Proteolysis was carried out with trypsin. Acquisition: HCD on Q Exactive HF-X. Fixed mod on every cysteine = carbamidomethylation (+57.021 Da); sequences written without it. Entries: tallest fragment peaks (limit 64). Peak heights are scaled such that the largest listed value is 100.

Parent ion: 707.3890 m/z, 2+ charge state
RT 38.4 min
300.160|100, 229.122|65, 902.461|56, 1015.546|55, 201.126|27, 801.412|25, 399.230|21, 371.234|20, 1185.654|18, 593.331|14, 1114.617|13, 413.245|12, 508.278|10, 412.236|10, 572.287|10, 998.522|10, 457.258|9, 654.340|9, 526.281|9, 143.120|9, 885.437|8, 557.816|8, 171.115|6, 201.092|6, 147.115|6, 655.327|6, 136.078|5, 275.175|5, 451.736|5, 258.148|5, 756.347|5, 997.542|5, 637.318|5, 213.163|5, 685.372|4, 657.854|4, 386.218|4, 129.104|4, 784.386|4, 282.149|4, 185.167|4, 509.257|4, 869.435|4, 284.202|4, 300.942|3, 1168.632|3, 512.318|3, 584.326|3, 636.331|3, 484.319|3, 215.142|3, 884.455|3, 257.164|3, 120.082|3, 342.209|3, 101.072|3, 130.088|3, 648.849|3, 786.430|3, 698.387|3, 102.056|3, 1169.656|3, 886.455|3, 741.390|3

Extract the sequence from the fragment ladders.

For the precursor at m/z 707.3890 in charge state 2+, the neutral mass is 1412.763 Da.

The y-ion series, read from the C-terminus, with a start of 19.018 (water plus a proton):
y1 147.115: +128.097 = K
y2 275.175: +128.060 = Q
y3 412.236: +137.061 = H
y4 526.281: +114.045 = N
y5 654.340: +128.059 = Q
y6 801.412: +147.072 = F
y7 902.461: +101.049 = T
y8 1015.546: +113.085 = L/I
y9 1114.617: +99.071 = V
y10 1185.654: +71.037 = A
Remaining mass between the last y ion and MH+: 228.12 = a mass that would fit D + L/I, or E + V

Take a proton (1.007) as the start and read the b series from the N-terminus:
b2 229.122: +228.115 = a mass that would fit D + L/I, or E + V
b3 300.160: +71.038 = A
b4 399.230: +99.070 = V
b5 512.318: +113.088 = L/I

Partial sequence: <228.115>AVLTFQNHQK. L stands for leucine or isoleucine, which have the same mass.

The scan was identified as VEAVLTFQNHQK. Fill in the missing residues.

228.115 Da is VE, whose residues add up to 228.111.
The peptide's calculated mass is 1412.741 Da.

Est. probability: 99%
Interpreted peaks: 147.115 is y1, 275.175 is y2, 412.236 is y3, 526.281 is y4, 654.340 is y5, 801.412 is y6, 902.461 is y7, 451.736 is y7²⁺, 1015.546 is y8, 508.278 is y8²⁺, 1114.617 is y9, 557.816 is y9²⁺, 1185.654 is y10, 593.331 is y10²⁺, 657.854 is y11²⁺, 229.122 is b2, 300.160 is b3, 399.230 is b4, 512.318 is b5, 129.104 is y1-H2O, 130.088 is y1-NH3, 257.164 is y2-H2O, 258.148 is y2-NH3, 509.257 is y4-NH3, 637.318 is y5-NH3, 784.386 is y6-NH3, 884.455 is y7-H2O, 885.437 is y7-NH3, 997.542 is y8-H2O, 998.522 is y8-NH3, 1168.632 is y10-NH3, 584.326 is y10-H2O²⁺, 648.849 is y11-H2O²⁺, 282.149 is b3-H2O, 201.126 is a2, 371.234 is a4, 484.319 is a5, 698.387 is precursor-H2O²⁺, 143.120 is int AV-CO, 171.115 is int AV, 185.167 is int VL-CO, 213.163 is int VL, 215.142 is int LT, 284.202 is int AVL, 413.245 is int EAVL, 101.072 is Q immonium, 102.056 is E immonium, 120.082 is F immonium